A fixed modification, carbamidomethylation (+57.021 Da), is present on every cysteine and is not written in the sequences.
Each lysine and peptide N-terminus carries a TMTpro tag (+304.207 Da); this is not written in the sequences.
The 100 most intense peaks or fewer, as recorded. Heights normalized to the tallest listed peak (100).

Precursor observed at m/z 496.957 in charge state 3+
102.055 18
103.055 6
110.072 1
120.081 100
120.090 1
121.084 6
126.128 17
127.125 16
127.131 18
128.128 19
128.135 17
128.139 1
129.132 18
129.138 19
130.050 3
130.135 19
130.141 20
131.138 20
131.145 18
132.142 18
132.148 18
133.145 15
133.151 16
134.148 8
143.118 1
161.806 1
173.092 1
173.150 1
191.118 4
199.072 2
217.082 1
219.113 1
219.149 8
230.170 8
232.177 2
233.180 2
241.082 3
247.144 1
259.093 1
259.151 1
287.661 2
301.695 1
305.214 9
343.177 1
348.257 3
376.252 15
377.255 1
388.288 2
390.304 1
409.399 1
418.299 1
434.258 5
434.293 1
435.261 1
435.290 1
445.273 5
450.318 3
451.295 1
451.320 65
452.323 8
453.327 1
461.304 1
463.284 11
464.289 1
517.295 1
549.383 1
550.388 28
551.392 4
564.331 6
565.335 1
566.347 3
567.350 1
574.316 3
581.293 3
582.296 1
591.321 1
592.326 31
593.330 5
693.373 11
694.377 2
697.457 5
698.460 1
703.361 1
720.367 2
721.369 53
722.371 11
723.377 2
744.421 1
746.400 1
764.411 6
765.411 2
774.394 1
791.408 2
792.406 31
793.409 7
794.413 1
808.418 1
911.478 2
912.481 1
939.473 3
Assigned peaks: 451.320 y1+; 550.388 y2+; 697.457 y3+; 376.252 b1+; 463.284 b2+; 592.326 b3+; 721.369 b4+; 792.406 b5+; 939.473 b6+; 434.293 y1-NH3+; 445.273 b2-H2O+; 574.316 b3-H2O+; 703.361 b4-H2O+; 774.394 b5-H2O+; 348.257 a1+; 435.290 a2+; 564.331 a3+; 693.373 a4+; 764.411 a5+; 911.478 a6+; 191.118 AF-CO internal; 199.072 SE-H2O internal; 217.082 SE internal; 219.113 AF internal; 219.149 FV-CO internal; 241.082 EE-H2O internal; 247.144 FV internal; 259.093 EE internal; 102.055 E immonium; 120.081 F immonium; 305.214 intact tag; 126.128 reporter ion; 127.125 reporter ion; 127.131 reporter ion; 128.128 reporter ion; 128.135 reporter ion; 128.139 reporter ion; 129.132 reporter ion; 129.138 reporter ion; 130.135 reporter ion; 130.141 reporter ion; 131.138 reporter ion; 131.145 reporter ion; 132.142 reporter ion; 132.148 reporter ion; 133.145 reporter ion; 133.151 reporter ion; 134.148 reporter ion; 121.084 F immonium 13C; 377.255 b1+ 13C; 452.323 y1+ 13C; 453.327 y1+ 13C2; 464.289 b2+ 13C; 551.392 y2+ 13C; 565.335 a3+ 13C; 593.330 b3+ 13C; 694.377 a4+ 13C; 698.460 y3+ 13C; 722.371 b4+ 13C; 723.377 b4+ 13C2; 765.411 a5+ 13C; 793.409 b5+ 13C; 794.413 b5+ 13C2; 912.481 a6+ 13C
Candidates:
1) ASEEAFVK (prob. 99%)
Modified residues: only the fixed ones
Monoisotopic mass: 1487.8481 Da
Bonds covered: 7 of 7
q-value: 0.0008
Protein: Clathrin light chain B (CLTB, P09497)
Species: Homo sapiens
Observed mass: 1487.849 Da
Residues whose order the peaks leave open: none

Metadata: Taxonomy: Homo sapiens. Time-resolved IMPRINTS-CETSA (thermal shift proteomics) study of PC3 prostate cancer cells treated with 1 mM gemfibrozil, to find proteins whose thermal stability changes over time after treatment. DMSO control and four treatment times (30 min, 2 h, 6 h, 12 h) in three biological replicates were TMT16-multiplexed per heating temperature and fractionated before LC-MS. Sample details: strain: PC3; fraction: 8. The proteins had been digested by trypsin. The fragmentation method was HCD, and the measurements were made on Q Exactive.